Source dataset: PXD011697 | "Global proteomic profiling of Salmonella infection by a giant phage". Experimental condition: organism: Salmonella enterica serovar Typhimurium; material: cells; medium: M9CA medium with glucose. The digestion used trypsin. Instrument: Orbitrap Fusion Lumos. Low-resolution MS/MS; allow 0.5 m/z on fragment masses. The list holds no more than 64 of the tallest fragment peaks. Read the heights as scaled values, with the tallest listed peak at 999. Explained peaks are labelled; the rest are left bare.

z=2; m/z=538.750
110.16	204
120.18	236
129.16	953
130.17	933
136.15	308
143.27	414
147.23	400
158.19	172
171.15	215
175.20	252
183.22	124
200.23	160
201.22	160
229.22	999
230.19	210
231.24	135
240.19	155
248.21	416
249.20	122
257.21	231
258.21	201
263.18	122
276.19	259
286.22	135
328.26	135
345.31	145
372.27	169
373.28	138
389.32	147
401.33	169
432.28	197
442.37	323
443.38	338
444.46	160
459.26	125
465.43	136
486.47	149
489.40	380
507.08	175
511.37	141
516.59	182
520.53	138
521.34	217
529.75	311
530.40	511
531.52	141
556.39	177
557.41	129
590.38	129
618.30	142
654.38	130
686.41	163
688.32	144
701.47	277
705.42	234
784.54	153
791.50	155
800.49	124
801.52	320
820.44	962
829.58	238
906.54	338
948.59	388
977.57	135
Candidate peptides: not identified
Precursor neutral mass: 1075.485 Da